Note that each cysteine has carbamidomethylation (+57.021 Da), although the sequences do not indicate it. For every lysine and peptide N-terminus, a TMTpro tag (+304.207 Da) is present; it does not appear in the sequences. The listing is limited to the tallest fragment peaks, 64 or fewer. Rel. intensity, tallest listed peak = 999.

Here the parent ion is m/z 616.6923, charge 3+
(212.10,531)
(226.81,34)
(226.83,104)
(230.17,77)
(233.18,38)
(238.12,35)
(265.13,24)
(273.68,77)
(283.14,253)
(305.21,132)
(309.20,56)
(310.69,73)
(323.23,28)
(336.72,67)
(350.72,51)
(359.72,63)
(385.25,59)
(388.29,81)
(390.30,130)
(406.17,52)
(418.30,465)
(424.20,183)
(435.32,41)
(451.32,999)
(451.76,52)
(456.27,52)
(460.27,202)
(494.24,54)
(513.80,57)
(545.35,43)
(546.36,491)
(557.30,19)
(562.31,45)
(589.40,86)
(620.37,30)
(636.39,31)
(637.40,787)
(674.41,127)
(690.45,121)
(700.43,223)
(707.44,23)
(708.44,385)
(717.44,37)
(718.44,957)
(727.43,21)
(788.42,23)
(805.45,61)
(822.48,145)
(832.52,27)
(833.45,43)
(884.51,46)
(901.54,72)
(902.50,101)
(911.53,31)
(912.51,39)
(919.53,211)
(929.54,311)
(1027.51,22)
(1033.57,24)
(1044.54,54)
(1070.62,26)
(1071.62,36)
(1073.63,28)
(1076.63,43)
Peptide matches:
1) IQATPNPNAWK (almost certain)
Calculated mass: 1847.0551 Da; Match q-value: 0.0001; Source protein: Putative nitrogen-fixing protein NifU (NifU, Q6MRA2); Location: 10-20; Species: Bdellovibrio bacteriovorus; Precursor neutral mass: 1847.055 Da; Order not shown by the fragments: A3-T4
Identified fragments: int(PN) at 212.10; int(PNA) at 283.14; tag ion at 305.21; y2-NH3++ at 310.69; a1 at 390.30; b1 at 418.30; y1 at 451.32; y5-NH3++ at 451.76; y5++ at 460.27; int(PNPNA) at 494.24; b2 at 546.36; y7-NH3++ at 557.30; a3 at 589.40; y2-NH3 at 620.37; y2 at 637.40; a4 at 690.45; b4-H2O at 700.43; y3 at 708.44; b4 at 718.44; y4-NH3 at 805.45; y4 at 822.48; a6 at 901.54; y5-NH3 at 902.50; b6-H2O at 911.53; b6-NH3 at 912.51; y5 at 919.53; b6 at 929.54; y6 at 1033.57

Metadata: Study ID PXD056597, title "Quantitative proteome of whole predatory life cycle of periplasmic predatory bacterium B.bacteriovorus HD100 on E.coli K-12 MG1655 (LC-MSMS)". organism=Bdellovibrio bacteriovorus HD100. Experimental condition: strain: HD100 and K-12 MG1655; material: cell pellet; genotype: wild type; medium: Ca/HEPES buffer. Digest: trypsin. The mass spectrometer used for acquisition was Orbitrap Fusion Lumos.